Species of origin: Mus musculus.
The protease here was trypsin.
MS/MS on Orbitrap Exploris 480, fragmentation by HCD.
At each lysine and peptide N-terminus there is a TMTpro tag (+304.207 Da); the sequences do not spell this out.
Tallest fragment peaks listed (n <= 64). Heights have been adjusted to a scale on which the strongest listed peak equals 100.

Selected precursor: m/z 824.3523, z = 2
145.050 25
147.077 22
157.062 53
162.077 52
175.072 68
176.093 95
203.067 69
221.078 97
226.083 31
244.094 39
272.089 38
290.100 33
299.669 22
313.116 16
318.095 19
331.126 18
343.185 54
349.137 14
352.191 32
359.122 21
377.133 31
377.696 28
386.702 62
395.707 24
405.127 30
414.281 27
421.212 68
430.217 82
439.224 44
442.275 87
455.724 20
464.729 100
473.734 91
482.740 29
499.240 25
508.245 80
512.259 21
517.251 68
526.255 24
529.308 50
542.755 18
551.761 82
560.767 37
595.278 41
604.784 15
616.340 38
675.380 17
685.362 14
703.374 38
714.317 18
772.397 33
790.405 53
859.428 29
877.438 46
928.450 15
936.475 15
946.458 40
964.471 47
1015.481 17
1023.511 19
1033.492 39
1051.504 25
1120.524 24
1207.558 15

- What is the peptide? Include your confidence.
  HSSSSSSSSSSDSD
Probability: 99%

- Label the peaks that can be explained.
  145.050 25 none
147.077 22 int. SS-CO
157.062 53 int. SS-H2O
162.077 52 none
175.072 68 int. SS
176.093 95 none
203.067 69 y2-H2O
221.078 97 y2
226.083 31 none
244.094 39 none
272.089 38 int. SSD-H2O
290.100 33 int. SSD
299.669 22 none
313.116 16 none
318.095 19 y3-H2O
331.126 18 none
343.185 54 none
349.137 14 int. SSSS
352.191 32 none
359.122 21 none
377.133 31 int. SSSD
377.696 28 none
386.702 62 none
395.707 24 none
405.127 30 y4-H2O
414.281 27 a1
421.212 68 none
430.217 82 none
439.224 44 none
442.275 87 b1
455.724 20 none
464.729 100 none
473.734 91 b7-H2O 2+
482.740 29 b7 2+
499.240 25 none
508.245 80 none
512.259 21 none
517.251 68 b8-H2O 2+
526.255 24 b8 2+
529.308 50 b2
542.755 18 none
551.761 82 none
560.767 37 b9-H2O 2+
595.278 41 none
604.784 15 none
616.340 38 b3
675.380 17 a4
685.362 14 b4-H2O
703.374 38 b4
714.317 18 b12 2+
772.397 33 b5-H2O
790.405 53 b5
859.428 29 b6-H2O
877.438 46 b6
928.450 15 none
936.475 15 a7
946.458 40 b7-H2O
964.471 47 b7
1015.481 17 none
1023.511 19 a8
1033.492 39 b8-H2O
1051.504 25 b8
1120.524 24 b9-H2O
1207.558 15 b10-H2O

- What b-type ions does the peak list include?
  b1, b2, b3, b4, b5, b6, b7, b8 and b12.

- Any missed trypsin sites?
  The peptide contains none.

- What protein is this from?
  Proline-rich protein 13 (Prr13, Q9CQJ5), residues 124 to 137.

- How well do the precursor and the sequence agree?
  m/z (calc) = 824.3487; error = +4.4 ppm.